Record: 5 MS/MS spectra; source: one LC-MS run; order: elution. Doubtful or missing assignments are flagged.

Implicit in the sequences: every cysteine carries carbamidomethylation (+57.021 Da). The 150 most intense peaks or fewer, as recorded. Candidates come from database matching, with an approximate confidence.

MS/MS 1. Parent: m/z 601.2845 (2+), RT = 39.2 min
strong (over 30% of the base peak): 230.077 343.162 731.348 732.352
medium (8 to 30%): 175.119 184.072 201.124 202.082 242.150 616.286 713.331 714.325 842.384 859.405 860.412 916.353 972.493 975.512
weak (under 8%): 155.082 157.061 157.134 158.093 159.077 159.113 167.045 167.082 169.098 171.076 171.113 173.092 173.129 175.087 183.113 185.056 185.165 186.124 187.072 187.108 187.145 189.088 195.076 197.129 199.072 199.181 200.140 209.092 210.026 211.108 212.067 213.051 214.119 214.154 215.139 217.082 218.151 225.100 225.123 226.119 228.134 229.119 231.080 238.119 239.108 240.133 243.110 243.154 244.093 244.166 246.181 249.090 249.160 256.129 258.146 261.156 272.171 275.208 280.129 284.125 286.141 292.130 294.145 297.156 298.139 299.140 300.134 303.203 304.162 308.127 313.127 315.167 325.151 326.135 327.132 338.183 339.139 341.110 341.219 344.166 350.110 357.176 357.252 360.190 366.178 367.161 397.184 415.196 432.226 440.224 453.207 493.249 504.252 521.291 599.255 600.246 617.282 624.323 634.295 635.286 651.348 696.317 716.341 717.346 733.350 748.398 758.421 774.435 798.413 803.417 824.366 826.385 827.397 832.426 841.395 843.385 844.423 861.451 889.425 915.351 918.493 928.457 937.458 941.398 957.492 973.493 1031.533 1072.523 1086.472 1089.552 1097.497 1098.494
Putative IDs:
1. NDIQPW[Oxidation]QER (prob. 75%)
2. other (prob. 25%)
Peak identities:
175.119 → y1+
304.162 → y2+
634.295 → y4+
731.348 → y5+
366.178 → y5++
859.405 → y6+
972.493 → y7+
230.077 → b2+
343.162 → b3+
158.093 → y1-NH3+
415.196 → y3-NH3+
616.286 → y4-H2O+
713.331 → y5-H2O+
714.325 → y5-NH3+
357.176 → y5-H2O++
841.395 → y6-H2O+
842.384 → y6-NH3+
212.067 → b2-H2O+
213.051 → b2-NH3+
325.151 → b3-H2O+
326.135 → b3-NH3+
453.207 → b4-H2O+
202.082 → a2+
315.167 → a3+
201.124 → internal DI-CO
214.154 → internal IQ-CO
226.119 → internal QP
229.119 → internal DI
242.150 → internal IQ
300.134 → internal PW[Oxidation]
231.080 → b2+ isotope
243.154 → internal IQ isotope
344.166 → b3+ isotope
732.352 → y5+ isotope
733.350 → y5+ 2nd isotope
843.385 → y6-NH3+ isotope
860.412 → y6+ isotope
973.493 → y7+ isotope

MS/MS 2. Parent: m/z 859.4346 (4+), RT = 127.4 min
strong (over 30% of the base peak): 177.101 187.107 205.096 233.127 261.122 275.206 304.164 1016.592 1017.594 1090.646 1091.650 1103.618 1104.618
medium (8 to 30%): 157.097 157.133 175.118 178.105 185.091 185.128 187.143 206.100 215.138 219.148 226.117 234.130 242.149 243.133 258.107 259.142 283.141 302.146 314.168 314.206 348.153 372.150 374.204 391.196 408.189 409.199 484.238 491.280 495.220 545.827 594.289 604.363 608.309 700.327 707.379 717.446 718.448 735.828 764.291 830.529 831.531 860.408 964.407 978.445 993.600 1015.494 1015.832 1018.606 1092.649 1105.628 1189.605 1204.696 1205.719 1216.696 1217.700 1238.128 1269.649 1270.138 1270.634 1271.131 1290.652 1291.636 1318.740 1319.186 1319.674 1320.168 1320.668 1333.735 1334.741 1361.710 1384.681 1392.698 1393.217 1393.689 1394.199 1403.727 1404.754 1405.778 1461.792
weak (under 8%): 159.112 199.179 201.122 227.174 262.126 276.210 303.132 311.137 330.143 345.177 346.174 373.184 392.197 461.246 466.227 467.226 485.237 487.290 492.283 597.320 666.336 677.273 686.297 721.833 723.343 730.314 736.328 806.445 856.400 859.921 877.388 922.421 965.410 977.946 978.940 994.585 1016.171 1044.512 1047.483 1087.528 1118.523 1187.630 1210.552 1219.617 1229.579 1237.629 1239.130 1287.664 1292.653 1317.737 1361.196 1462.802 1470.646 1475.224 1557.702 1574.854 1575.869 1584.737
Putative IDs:
1. GFISPYFVTDTERMEVIQDNPYILLTDKK as its M+2 isotope (prob. 40%)
2. GFISPYFVTDTERMEVIQ[Deamidated]DNPYILLTDKK as its M+1 isotope (prob. 25%)
3. GFISPYFVTDTERMEVIQDN[Deamidated]PYILLTDKK as its M+1 isotope (prob. 25%)
The extra dalton could be deamidation or an isotope peak.
Peak identities under the best match:
275.206 → y2+
491.280 → y4+
604.363 → y5+
717.446 → y6+
830.529 → y7+
993.600 → y8+
1090.646 → y9+
545.827 → y9++
1204.696 → y10+
205.096 → b2+
187.107 → y3-NH3++
177.101 → a2+
330.143 → internal SPY-H2O
345.177 → internal TDK
348.153 → internal SPY
374.204 → internal PYI
408.189 → internal PYF
487.290 → internal PYIL
495.220 → internal SPYF
608.309 → internal PYFVT
178.105 → a2+ isotope
206.100 → b2+ isotope
276.210 → y2+ isotope
492.283 → y4+ isotope
718.448 → y6+ isotope
831.531 → y7+ isotope
1091.650 → y9+ isotope
1092.649 → y9+ 2nd isotope

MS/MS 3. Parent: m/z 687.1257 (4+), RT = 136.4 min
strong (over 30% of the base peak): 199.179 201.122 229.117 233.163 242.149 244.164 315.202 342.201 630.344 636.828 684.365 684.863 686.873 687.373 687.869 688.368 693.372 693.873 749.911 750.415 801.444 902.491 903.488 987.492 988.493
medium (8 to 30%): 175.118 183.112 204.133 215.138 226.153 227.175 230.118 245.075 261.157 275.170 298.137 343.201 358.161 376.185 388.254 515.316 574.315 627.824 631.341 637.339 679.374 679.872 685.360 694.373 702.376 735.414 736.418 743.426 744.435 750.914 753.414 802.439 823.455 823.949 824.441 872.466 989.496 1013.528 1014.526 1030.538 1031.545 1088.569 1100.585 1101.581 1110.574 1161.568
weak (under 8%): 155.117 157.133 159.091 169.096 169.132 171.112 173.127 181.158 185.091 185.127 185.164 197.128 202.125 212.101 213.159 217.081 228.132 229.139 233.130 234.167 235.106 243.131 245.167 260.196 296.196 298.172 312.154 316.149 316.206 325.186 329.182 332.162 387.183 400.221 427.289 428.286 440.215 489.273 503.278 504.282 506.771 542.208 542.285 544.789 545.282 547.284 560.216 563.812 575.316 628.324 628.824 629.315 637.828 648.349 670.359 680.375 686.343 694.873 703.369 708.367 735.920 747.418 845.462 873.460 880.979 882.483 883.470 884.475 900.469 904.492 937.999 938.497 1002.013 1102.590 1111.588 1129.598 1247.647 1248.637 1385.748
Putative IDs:
1. KAFAEAE[Methyl]K[Methyl]NAPSIIFIDEIDSIAPK (prob. 55%)
2. KAFAE[Methyl]AE[Methyl]KNAPSIIFIDEIDSIAPK (prob. 10%)
3. KAFAE[Methyl]AEK[Methyl]NAPSIIFIDEIDSIAPK (prob. 5%)
4. K[Methyl]AFAE[Methyl]AEKNAPSIIFIDEIDSIAPK (prob. 5%)
5. other (prob. 25%)
The peaks do not settle the modification site.
Peak identities under the best match:
244.164 → y2+
315.202 → y3+
428.286 → y4+
515.316 → y5+
630.344 → y6+
743.426 → y7+
872.466 → y8+
987.492 → y9+
1100.585 → y10+
1247.647 → y11+
637.339 → y23++++
547.284 → b5+
1088.569 → b10+
544.789 → b10++
636.828 → b12++
1385.748 → b13+
693.372 → b13++
749.911 → b14++
823.455 → b15++
1002.013 → b18++
226.153 → y2-H2O+
298.172 → y3-NH3+
542.285 → y10-NH3++
183.112 → b2-NH3+
627.824 → b12-H2O++
684.365 → b13-H2O++
298.137 → internal IDS-H2O
316.149 → internal IDS
358.161 → internal IDE
376.185 → internal FID
387.183 → internal DSIA
245.167 → y2+ isotope
316.206 → y3+ isotope
628.324 → b12-H2O++ isotope
628.824 → b12-H2O++ 2nd isotope
684.863 → b13-H2O++ isotope
685.360 → b13-H2O++ 2nd isotope
693.873 → b13++ isotope
694.373 → b13++ 2nd isotope
694.873 → b13++ 3rd isotope
744.435 → y7+ isotope
750.415 → b14++ isotope
750.914 → b14++ 2nd isotope
823.949 → b15++ isotope
988.493 → y9+ isotope
989.496 → y9+ 2nd isotope
1101.581 → y10+ isotope
1102.590 → y10+ 2nd isotope

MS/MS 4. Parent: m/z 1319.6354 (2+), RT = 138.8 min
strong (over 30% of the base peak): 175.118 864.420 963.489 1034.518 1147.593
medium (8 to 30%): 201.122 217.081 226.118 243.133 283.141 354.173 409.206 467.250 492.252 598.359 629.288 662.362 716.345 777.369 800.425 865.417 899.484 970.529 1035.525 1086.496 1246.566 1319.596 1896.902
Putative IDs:
1. IESQEGLDN[Deamidated]FDEILAVSDGIM[Oxidation]VAR (prob. 40%)
2. IESQEGLDNFDEILAVSDGIM[Oxidation]VAR as its M+1 isotope (prob. 35%)
3. IESQ[Deamidated]EGLDNFDEILAVSDGIM[Oxidation]VAR (prob. 10%)
The extra dalton could be deamidation or an isotope peak.
Peak identities under the best match:
175.118 → y1+
492.252 → y4+
662.362 → y6+
864.420 → y8+
963.489 → y9+
1034.518 → y10+
1147.593 → y11+
243.133 → b2+
800.425 → y8-CH4SO+
899.484 → y9-CH4SO+
970.529 → y10-CH4SO+
217.081 → internal ES
865.417 → y8+ isotope
1035.525 → y10+ isotope

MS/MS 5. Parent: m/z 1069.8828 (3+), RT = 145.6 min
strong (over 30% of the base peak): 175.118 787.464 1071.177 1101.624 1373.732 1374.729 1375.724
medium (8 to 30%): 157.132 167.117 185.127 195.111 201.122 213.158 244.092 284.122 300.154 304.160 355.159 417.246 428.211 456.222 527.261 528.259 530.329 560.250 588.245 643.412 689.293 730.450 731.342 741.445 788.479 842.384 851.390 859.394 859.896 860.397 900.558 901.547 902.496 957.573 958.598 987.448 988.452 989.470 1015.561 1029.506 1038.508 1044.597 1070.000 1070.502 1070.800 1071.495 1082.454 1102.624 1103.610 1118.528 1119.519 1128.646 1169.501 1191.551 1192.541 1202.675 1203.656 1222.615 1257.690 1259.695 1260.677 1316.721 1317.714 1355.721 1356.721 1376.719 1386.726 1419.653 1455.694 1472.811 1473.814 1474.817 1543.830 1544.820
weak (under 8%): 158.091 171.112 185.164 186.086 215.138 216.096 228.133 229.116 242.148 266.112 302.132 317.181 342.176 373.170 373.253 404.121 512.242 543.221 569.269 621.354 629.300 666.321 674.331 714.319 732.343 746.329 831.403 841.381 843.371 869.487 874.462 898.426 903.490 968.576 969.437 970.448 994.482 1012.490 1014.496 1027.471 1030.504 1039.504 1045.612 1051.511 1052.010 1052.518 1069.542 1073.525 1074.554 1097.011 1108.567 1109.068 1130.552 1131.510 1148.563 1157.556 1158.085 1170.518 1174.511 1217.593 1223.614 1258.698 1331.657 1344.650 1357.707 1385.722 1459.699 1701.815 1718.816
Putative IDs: unidentified

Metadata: Proteolysis: trypsin. Source instrument: Q Exactive.